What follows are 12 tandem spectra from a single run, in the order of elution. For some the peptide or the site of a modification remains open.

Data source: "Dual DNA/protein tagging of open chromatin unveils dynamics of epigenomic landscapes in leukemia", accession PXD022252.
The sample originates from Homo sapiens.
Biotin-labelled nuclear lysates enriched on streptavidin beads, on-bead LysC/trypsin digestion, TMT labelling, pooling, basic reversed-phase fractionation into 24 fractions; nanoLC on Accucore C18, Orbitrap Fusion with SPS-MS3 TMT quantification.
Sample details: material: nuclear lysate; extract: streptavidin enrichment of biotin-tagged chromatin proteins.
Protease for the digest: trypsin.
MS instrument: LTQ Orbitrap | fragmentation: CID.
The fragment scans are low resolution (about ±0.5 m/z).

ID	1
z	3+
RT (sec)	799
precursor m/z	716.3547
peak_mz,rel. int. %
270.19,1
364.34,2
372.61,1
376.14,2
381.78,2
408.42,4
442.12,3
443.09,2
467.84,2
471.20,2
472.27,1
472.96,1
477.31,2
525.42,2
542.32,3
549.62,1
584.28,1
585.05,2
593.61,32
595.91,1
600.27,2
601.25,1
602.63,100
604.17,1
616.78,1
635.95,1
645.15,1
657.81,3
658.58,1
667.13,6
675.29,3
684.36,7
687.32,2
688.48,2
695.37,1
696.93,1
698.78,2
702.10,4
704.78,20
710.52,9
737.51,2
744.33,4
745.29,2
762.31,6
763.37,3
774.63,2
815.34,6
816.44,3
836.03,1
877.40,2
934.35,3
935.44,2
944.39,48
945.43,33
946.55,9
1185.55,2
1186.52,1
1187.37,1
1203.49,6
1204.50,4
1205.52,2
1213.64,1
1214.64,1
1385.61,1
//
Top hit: (tmt)-AGLESGAEPGDGDSDT(-h2o)TK(tmt)
Confidence in the match: 0.75
Competing matches: (tmt)-AGLESGAEPGDGDSD(-h2o)TTK(tmt) (prob. 0.10); (tmt)-AGLESGAEPGDGDSDTT(-h2o)K(tmt) (prob. 0.05)
Same sequence; the site is what is uncertain.
Ion assignments (best match): y2 = 477.31, y3-H2O = 542.32, y10-H2O++ or y10-NH3++ = 593.61, b4 = 600.27, y10++ = 602.63, y11-H2O++ = 657.81, y4 = 675.29, b13-H2O++ = 684.36, b5 = 687.32, y12++ = 702.10, precursor-H2O+++ = 710.52, y5 = 762.31, y5 M+1 = 763.37, b7 = 815.34, b7 M+1 = 816.44, y7 = 934.35, y7 M+1 = 935.44, b8 = 944.39, b8 M+1 = 945.43, y10 = 1203.49, y10 M+1 = 1204.50

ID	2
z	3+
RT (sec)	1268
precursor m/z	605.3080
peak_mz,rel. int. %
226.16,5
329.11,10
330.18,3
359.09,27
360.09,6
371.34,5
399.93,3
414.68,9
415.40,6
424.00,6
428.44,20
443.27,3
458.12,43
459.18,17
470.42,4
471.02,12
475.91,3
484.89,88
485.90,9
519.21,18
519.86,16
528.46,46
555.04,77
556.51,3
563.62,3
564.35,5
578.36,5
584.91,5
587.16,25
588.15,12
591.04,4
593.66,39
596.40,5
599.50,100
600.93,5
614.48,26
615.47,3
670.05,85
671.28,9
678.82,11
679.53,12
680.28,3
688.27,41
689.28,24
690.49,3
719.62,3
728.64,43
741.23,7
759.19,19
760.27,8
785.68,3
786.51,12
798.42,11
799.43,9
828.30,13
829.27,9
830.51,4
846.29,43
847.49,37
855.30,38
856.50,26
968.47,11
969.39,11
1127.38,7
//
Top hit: (tmt)-VPEGGEGISATEVDS(-h2o)R
Confidence in the match: 0.70
Competing matches: (tmt)-VPEGGEGISATEVD(-h2o)SR (prob. 0.15)
Same sequence; the site is what is uncertain.
Ion assignments (best match): b1 = 329.11, y3 = 359.09, y3 M+1 = 360.09, y8-H2O++ = 414.68, y4 = 458.12, y4 M+1 = 459.18, b8++ = 484.89, b9-H2O++ = 519.21, b9++ = 528.46, y5 = 587.16, y5 M+1 = 588.15, precursor-H2O+++ = 599.50, b11++ = 614.48, b12++ = 678.82, y6 = 688.27, y6 M+1 = 689.28, b13++ = 728.64, y7-H2O = 741.23, y7 = 759.19, y7 M+1 = 760.27, b6 = 798.42, y8-H2O = 828.30, y8 = 846.29, b7 = 855.30, b8 = 968.47, y11-H2O = 1127.38

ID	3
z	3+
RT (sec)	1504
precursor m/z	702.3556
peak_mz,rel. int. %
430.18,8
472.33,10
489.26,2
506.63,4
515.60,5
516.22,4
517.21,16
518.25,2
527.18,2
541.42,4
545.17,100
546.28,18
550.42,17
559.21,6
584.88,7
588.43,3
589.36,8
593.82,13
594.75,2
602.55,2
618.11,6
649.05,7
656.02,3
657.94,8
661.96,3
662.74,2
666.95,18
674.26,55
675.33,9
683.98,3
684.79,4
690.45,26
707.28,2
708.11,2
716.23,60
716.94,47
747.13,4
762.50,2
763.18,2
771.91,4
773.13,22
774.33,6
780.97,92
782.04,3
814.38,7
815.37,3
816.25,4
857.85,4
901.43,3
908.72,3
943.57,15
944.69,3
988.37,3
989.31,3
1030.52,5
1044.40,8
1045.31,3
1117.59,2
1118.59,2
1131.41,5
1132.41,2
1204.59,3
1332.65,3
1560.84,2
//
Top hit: (tmt)-SLSPSLESSSQVEPGTDR
Confidence in the match: 0.99
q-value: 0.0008; Specificity: one end was not made by the enzyme
Ion assignments: b2 = 430.18, b7++ = 472.33, a3 = 489.26, b3 = 517.21, b3 M+1 = 518.25, y5-H2O = 527.18, y5 = 545.17, y5 M+1 = 546.28, b9-H2O++ = 550.42, b9++ = 559.21, b10-H2O++ = 593.82, b11++ = 666.95, y6 = 674.26, y6 M+1 = 675.33, b12-H2O++ = 707.28, b12++ = 716.23, b13-H2O++ = 771.91, y7 = 773.13, y7 M+1 = 774.33, b13++ = 780.97, b6 = 814.38, b6 M+1 = 815.37, b15++ = 857.85, y8 = 901.43, b7 = 943.57, b7 M+1 = 944.69, y9 = 988.37, b8 = 1030.52, b9 = 1117.59, b10 = 1204.59, b11 = 1332.65, b13 = 1560.84

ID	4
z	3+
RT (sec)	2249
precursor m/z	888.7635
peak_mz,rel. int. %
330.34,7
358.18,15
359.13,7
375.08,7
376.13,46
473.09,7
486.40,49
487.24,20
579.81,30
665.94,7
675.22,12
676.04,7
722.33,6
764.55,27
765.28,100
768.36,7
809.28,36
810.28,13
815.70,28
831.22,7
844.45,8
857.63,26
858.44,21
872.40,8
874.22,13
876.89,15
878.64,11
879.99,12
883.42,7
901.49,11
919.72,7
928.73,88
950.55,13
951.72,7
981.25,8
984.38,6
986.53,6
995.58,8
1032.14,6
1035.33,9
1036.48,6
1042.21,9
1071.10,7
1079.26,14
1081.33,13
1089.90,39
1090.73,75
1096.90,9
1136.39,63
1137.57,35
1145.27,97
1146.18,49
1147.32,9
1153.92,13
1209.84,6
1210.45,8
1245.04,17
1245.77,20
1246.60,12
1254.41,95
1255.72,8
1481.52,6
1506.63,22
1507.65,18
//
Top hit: (tmt)-QQPPEPEWIGDGESTSPSDK(tmt) + a sodium ion in place of a proton (+21.982 Da) (site open)
Confidence in the match: 0.90
Ion assignments: b1 or y1-H2O = 358.18, y1 = 376.13, y2-H2O = 473.09, b2 = 486.40, b2 M+1 = 487.24, y11++ = 665.94, y4 = 675.22, y12++ = 722.33, b11++ = 765.28, b5 = 809.28, b5 M+1 = 810.28, y13++ = 815.70, b13++ = 857.63, y14++ = 879.99, b14++ = 901.49, y15++ = 928.73, y7 = 950.55, b16-H2O++ = 986.53, b16++ = 995.58, b7 = 1035.33, b7 M+1 = 1036.48, y8 = 1079.26, y18++ = 1089.90, y9 = 1136.39, y9 M+1 = 1137.57, b19++ = 1145.27, y19++ = 1153.92

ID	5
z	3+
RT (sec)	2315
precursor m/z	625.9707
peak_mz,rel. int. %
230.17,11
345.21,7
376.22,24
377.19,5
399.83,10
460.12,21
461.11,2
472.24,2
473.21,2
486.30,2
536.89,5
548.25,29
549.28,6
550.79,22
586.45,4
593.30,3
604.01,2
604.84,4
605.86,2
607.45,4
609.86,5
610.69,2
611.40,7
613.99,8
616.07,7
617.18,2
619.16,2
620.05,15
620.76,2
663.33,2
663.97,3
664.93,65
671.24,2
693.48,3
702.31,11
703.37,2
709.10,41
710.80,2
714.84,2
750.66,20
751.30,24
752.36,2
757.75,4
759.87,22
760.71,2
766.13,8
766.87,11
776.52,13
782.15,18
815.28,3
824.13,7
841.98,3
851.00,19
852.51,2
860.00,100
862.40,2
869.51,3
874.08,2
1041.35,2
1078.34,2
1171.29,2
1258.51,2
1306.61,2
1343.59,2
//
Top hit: (tmt)-DDGSTLMEIDGDK(tmt) with a sodium ion in place of a proton (+21.982 Da) (unlocalised)
Confidence in the match: 0.90
Ion assignments: b1 = 345.21, y1 = 376.22, y1 M+1 = 377.19, b2 = 460.12, b2 M+1 = 461.11, y2-H2O = 473.21, y3 = 548.25, y3 M+1 = 549.28, b8++ = 550.79, y8++ = 586.45, b9++ = 607.45, precursor-H2O+++ = 620.05, y4 = 663.33, b10++ = 664.93, b11++ = 693.48, y11++ = 709.10, b12++ = 751.30, y12++ = 766.13, y5 = 776.52

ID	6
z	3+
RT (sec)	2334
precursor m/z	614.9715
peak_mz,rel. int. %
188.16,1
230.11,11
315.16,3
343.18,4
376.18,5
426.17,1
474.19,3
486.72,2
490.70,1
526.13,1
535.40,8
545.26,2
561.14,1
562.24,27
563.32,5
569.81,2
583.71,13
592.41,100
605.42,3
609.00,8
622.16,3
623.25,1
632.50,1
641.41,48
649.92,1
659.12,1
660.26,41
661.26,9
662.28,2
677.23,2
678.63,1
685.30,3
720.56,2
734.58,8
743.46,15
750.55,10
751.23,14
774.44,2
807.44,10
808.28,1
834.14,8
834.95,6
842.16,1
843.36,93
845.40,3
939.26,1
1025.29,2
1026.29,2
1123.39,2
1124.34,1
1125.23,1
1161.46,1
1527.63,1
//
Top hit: (tmt)-IMADNPSWDGEK(tmt) and a sodium ion in place of a proton (+21.982 Da), position not fixed by the fragments
Confidence in the match: 0.90
Ion assignments: a1 = 315.16, b1 = 343.18, y1 = 376.18, b2 = 474.19, y7++ = 535.40, y3 = 562.24, y3 M+1 = 563.32, y8-NH3++ or y8-H2O++ = 583.71, y8++ = 592.41, precursor-H2O+++ = 609.00, b9++ = 641.41, b4 = 660.26, b4 M+1 = 661.26, y10++ = 685.30, b11++ = 734.58, y11++ = 751.23, b5 = 774.44, a6 = 843.36

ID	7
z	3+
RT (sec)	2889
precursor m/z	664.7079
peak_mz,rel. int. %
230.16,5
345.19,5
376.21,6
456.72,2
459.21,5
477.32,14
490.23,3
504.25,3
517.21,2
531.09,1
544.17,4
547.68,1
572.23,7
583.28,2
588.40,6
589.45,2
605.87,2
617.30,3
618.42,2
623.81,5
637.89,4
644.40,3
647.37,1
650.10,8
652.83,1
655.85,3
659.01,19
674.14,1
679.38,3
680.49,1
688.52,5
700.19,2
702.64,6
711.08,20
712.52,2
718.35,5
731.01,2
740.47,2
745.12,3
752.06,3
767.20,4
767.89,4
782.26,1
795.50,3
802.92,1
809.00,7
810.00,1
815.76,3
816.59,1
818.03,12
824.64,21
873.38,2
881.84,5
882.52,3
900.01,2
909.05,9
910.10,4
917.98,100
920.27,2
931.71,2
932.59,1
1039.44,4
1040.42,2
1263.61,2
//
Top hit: (tmt)-DNLPLQENVTIQK(tmt), carrying a sodium ion in place of a proton (+21.982 Da) at an undetermined site
Confidence in the match: 0.90
Ion assignments: b1 = 345.19, y1 = 376.21, b2 = 459.21, y2 = 504.25, b3 = 572.23, b8++ = 588.40, y3 = 617.30, y3 M+1 = 618.42, b9++ = 637.89, precursor-H2O+++ = 659.01, b10-H2O++ = 679.38, b10++ = 688.52, y10++ = 711.08, y4 = 718.35, y11++ = 767.89, b12++ = 809.00, y12++ = 824.64

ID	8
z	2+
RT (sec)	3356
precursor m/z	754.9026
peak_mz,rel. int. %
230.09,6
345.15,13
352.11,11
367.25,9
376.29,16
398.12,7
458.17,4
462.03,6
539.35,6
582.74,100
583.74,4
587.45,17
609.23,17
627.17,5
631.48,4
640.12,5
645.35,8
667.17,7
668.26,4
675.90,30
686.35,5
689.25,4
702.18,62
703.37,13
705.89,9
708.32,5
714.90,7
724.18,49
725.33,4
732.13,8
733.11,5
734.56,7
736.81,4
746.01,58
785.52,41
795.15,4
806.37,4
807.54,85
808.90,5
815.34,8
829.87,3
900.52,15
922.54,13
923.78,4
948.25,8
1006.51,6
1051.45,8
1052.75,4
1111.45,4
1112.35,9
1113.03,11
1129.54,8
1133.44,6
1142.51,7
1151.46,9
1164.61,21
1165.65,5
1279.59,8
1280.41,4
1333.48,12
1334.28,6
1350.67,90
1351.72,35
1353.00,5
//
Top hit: (tmt)-DIEDVFYK(tmt) with a sodium ion in place of a proton (+21.982 Da); the site is not settled
Confidence in the match: 0.90
Ion assignments: b1 = 345.15, y1 = 376.29, b2 = 458.17, y2 = 539.35, y7++ = 582.74, b3 = 609.23, y3 = 686.35, b4 = 724.18, b4 M+1 = 725.33, precursor-H2O++ = 746.01, y4 = 785.52, b5-NH3 = 806.37, y5 = 900.52, y6 = 1051.45, b7 = 1133.44, y7 = 1164.61, y7 M+1 = 1165.65

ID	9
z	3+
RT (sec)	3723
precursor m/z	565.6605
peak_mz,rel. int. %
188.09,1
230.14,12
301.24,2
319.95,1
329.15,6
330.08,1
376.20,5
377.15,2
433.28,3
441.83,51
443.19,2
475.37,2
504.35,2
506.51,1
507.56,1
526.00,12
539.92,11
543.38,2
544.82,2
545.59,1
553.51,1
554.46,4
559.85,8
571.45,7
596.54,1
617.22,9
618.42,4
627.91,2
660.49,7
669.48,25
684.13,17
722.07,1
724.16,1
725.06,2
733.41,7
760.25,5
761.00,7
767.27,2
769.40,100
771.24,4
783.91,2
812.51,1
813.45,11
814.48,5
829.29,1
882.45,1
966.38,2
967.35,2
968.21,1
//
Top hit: (tmt)-VLELENELQK(tmt) plus a sodium ion in place of a proton (+21.982 Da), site not determined
Confidence in the match: 0.90
Ion assignments: a1 = 301.24, b1 = 329.15, y1 = 376.20, y1 M+1 = 377.15, y5++ = 441.83, b7++ = 539.92, a3 = 543.38, precursor-H2O+++ = 559.85, b3 = 571.45, y3 = 617.22, b9++ = 660.49, y9++ or b4 = 684.13, b5 = 813.45, b5 M+1 = 814.48

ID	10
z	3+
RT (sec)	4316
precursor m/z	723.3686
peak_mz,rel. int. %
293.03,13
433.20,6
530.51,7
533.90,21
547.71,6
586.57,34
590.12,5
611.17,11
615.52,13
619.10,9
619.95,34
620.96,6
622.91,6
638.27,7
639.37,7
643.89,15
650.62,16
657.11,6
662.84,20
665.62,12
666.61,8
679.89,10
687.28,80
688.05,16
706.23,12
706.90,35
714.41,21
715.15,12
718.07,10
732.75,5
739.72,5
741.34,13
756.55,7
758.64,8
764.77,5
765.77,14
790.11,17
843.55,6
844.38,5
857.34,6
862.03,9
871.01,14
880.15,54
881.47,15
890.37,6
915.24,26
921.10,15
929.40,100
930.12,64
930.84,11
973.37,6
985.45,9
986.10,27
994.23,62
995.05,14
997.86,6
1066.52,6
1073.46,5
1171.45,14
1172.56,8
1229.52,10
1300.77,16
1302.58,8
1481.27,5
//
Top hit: (tmt)-VGETAPPNAYTVTDLVEY
Confidence in the match: 0.90
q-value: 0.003; Specificity: one end was not made by the enzyme
Ion assignments: y2-H2O = 293.03, b9++ = 533.90, b10++ = 615.52, y5 = 638.27, b11++ = 665.62, b5 = 687.28, b12-H2O++ = 706.23, b12++ = 715.15, b13++ = 765.77, b15-H2O++ = 871.01, b15++ = 880.15, b7 = 881.47, b16++ = 929.40, b17++ = 994.23, b9 = 1066.52, b10 = 1229.52

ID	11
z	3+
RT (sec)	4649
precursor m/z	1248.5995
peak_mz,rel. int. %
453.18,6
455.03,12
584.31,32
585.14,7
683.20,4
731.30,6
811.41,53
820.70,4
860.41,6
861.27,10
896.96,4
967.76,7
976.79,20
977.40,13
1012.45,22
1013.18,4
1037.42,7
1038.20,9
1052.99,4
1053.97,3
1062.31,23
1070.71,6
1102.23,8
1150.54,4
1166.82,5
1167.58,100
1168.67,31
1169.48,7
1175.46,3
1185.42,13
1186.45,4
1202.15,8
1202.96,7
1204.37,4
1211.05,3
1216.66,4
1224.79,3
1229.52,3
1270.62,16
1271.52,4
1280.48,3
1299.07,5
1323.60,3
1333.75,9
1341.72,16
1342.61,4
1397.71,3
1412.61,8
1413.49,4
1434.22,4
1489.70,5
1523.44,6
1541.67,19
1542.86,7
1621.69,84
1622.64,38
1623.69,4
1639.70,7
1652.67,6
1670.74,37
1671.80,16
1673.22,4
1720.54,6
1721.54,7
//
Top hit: unknown

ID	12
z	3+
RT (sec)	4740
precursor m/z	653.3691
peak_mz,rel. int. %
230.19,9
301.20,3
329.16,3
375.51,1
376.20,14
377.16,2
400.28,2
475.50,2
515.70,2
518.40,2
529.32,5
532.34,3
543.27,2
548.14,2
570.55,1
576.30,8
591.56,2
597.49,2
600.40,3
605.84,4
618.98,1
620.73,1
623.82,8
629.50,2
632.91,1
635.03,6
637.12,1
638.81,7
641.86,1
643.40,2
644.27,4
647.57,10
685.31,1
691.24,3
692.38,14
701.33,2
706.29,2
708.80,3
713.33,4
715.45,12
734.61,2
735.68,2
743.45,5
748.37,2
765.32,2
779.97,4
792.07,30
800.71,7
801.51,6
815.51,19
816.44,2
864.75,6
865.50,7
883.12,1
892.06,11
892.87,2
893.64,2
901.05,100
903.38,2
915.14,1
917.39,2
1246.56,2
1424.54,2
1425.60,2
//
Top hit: unknown